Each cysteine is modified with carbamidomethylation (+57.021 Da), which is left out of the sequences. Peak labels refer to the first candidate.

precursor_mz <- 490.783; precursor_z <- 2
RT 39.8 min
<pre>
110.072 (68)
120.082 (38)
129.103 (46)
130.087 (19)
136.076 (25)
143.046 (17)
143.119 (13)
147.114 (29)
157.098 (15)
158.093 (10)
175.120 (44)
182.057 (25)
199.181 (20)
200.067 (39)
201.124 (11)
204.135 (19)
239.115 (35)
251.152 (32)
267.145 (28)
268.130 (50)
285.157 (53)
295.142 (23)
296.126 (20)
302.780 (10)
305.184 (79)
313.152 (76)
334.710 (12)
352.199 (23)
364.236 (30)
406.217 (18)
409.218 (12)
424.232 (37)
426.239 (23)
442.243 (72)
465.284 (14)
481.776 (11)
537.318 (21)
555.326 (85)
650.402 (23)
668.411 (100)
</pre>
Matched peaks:
147.114  y(1)
204.135  y(2)
305.184  y(3)
442.243  y(4)
555.326  y(5)
668.411  y(6)
334.710  y(6)^2+
143.046  b(1)
200.067  b(2)
313.152  b(3)
426.239  b(4)
129.103  y(1)-H2O
130.087  y(1)-NH3
424.232  y(4)-H2O
537.318  y(5)-H2O
650.402  y(6)-H2O
182.057  b(2)-H2O
295.142  b(3)-H2O
296.126  b(3)-NH3
409.218  b(8)-NH3^2+
285.157  a(3)
481.776  prec-H2O^2+
239.115  internal-HT
251.152  internal-LH
352.199  internal-LHT
364.236  internal-ILH
465.284  internal-ILHT
110.072  H immonium
Best candidate: (fo)-NGLILHTGK
Conf.: fairly confident, 85%
Also possible: something else, doubtful, 15%
Modifications: formylation on the N-terminus; Formula: C43H73N13O13; Cleavages seen: 8 of 8; Observed mass: 979.551 Da; Residues the ladder does not order: none

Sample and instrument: The study covers Mus musculus and Rattus norvegicus. The enzyme used for digestion was trypsin. Fragmentation: HCD.